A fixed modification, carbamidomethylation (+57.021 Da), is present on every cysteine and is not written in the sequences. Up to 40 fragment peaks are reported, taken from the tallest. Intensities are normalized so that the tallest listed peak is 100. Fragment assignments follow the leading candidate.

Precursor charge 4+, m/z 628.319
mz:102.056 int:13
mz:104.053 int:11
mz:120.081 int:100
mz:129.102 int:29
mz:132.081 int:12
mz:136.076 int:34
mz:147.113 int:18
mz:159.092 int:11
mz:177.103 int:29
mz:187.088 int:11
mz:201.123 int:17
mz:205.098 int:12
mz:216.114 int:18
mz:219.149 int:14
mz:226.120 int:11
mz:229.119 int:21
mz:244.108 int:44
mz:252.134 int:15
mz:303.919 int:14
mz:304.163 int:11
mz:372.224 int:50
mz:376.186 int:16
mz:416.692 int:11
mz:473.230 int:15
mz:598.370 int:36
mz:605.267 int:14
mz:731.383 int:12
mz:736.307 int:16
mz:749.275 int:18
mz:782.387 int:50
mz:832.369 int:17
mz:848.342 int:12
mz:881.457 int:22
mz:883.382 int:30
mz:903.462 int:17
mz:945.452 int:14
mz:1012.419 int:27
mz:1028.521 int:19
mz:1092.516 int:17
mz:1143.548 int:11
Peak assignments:
mz,ion
147.11,y1+ +K
372.22,y3+ +PQ
731.38,y6+ +EMV
903.46,y8+ +TA
832.37,b8+
416.69,b8++
945.45,b9+ +I
473.23,b9++
1092.52,b10+ +F
129.10,y1-H2O+
102.06,imm. E
104.05,imm. M
120.08,imm. F
Possible peptides:
1) GHHTDVANIFPATFVTAEMVPQK | good, 90%
Formula: C113H172N30O33S
Share of listed intensity explained: 37%
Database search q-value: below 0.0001
Protein: Hephaestin (Heph, Q9Z0Z4)
Protein positions: 317-339
Species: Mus musculus
Measured neutral mass: 2509.247 Da
Order taken from the database: G1-N8, P11-V15, T16-A17, E18-V20, P21-Q22

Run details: Organism: Mus musculus. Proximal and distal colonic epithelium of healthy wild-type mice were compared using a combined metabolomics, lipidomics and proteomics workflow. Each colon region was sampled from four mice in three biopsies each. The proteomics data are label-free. Recorded for this sample: genotype: wild type; health: healthy. Enzyme used for proteolysis: trypsin. For these measurements the instrument was Q Exactive HF-X and fragmentation was done by HCD.